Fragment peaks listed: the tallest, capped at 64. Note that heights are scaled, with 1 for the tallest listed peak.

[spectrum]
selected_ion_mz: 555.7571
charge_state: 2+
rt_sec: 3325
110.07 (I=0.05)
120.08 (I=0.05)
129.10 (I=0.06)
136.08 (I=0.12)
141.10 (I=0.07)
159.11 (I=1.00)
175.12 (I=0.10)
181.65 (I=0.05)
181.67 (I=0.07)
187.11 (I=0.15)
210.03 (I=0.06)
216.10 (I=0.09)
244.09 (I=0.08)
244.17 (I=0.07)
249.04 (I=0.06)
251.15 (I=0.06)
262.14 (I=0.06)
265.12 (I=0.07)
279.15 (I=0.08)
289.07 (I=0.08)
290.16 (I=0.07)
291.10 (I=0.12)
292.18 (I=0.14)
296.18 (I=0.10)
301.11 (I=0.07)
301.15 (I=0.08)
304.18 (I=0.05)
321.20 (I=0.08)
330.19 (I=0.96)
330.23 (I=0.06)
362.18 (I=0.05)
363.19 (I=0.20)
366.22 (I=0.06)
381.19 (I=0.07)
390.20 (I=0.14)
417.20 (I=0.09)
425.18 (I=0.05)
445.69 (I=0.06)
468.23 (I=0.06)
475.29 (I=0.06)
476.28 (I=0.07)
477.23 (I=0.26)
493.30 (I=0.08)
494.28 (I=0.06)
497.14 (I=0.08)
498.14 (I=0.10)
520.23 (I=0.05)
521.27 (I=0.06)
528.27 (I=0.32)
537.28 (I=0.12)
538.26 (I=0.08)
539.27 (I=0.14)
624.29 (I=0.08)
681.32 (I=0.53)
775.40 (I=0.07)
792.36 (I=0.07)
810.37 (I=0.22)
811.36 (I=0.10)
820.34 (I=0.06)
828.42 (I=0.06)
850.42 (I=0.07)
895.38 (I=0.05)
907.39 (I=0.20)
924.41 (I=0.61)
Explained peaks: {"imm. F": 120.08, "y1-H2O": 129.10, "a2": 159.11, "b2": 187.11, "internal GGE": 244.09, "internal NEG": 301.11, "b3": 301.15, "y4": 390.20, "y5": 477.23, "y6": 624.29, "y7": 681.32, "y8-H2O": 792.36, "y8": 810.37, "y9-NH3": 907.39, "y9": 924.41}
Likeliest peptide: SVNEGFSGGEK (prob. 0.99)
Share of listed intensity explained: 42%
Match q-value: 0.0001
Protein's organism: Mycobacterium tuberculosis
Residues the ladder does not order: S1-V2, G8-K11

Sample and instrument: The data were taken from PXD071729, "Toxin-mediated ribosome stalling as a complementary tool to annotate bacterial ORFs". The sample is from Mycobacterium tuberculosis H37Rv. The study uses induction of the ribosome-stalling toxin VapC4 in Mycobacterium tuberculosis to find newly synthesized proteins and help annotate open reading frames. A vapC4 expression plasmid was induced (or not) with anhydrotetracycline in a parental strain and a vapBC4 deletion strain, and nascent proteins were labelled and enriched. Proteins were subjected to digestion with trypsin. Which instrument? Orbitrap Eclipse.